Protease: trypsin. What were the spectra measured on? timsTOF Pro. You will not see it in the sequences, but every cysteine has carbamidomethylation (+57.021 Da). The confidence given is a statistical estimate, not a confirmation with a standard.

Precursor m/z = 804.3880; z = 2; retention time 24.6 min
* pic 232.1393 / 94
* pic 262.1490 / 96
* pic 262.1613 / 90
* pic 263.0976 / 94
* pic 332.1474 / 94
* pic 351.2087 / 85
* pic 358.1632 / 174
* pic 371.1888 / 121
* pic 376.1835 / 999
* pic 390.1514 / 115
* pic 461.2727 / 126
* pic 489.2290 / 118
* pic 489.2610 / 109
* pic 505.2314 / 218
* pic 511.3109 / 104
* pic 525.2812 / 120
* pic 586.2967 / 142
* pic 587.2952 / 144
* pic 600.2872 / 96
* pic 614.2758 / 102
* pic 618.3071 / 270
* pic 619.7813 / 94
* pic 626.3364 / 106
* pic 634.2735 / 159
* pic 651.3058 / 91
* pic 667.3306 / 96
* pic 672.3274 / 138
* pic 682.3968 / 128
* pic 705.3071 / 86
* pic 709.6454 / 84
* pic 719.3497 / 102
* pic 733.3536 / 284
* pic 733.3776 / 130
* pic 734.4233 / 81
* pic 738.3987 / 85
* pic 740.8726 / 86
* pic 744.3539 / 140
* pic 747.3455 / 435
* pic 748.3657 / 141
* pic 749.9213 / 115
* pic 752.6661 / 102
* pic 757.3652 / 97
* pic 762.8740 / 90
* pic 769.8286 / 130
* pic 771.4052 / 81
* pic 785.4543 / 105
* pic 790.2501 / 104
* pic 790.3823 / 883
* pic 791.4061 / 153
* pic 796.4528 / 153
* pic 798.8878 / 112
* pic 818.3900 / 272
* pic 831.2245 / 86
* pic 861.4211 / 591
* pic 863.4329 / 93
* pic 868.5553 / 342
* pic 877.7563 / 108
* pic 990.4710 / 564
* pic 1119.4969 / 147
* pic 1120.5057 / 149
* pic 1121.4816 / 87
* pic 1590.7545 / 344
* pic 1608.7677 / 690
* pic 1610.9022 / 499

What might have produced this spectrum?
LFDLEEAGFFYTR
Confidence in the match: almost certain, 99%
Other contenders: none

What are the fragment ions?
376.18 is b3; 461.27 is a4; 489.26 is b4; 586.30 is y4; 600.29 is b5-H2O; 618.31 is b5; 733.38 is y5; 747.35 is b6; 790.38 is y6; 818.39 is b7; 861.42 is y7; 990.47 is y8; 1119.50 is y9; 1120.51 is y9 13C